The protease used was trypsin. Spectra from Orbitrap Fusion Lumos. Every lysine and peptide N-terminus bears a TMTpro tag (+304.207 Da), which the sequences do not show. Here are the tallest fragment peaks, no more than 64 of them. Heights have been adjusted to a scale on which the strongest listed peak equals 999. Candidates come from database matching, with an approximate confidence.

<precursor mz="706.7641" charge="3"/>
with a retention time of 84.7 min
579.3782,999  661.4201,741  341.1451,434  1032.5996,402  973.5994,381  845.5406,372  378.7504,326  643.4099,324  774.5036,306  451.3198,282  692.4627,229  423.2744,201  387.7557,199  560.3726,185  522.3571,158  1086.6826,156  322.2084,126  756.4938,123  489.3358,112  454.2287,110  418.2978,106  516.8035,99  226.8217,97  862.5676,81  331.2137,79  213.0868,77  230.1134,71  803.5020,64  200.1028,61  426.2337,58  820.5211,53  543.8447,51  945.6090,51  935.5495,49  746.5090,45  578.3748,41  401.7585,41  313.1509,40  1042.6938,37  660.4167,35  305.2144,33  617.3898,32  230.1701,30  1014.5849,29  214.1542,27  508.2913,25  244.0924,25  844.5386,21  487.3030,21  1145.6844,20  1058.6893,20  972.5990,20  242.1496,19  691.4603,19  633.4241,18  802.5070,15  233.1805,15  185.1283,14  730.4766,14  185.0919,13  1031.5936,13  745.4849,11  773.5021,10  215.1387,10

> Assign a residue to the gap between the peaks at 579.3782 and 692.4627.
They sit 113.0845 apart, and that matches leucine or isoleucine (L/I) (residue mass 113.0841).

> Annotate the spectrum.
451.32 (y1); 522.36 (y2); 579.38 (y3); 692.46 (y4); 820.52 (y5); 935.55 (y6); 1032.60 (y7); 516.80 (y7^2); 1145.68 (y8); 418.30 (b1); 489.34 (b2); 560.37 (b3); 661.42 (b4); 774.50 (b5); 845.54 (b6); 973.60 (b7); 1086.68 (b8); 803.50 (y5-NH3); 1014.58 (y7-H2O); 508.29 (y7-NH3^2); 643.41 (b4-H2O); 756.49 (b5-H2O); 633.42 (a4); 746.51 (a5); 945.61 (a7); 1058.69 (a8); 185.09 (PD-CO internal); 185.13 (IA internal); 200.10 (AQ internal); 213.09 (PD internal); 214.15 (QL-CO internal); 215.14 (TI internal); 242.15 (QL internal); 244.09 (DQ internal); 341.15 (PDQ internal); 454.23 (QLPD internal); 305.21 (cleaved tag)

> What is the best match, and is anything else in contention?
LAATIAQLPDQIGAK
Posterior probability: 99%

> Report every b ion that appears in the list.
b1, b2, b3, b4, b5, b6, b7 and b8.

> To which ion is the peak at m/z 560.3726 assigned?
At m/z 560.3726 the ion is b3, which denotes the first 3 residues (LAA), charge 1+.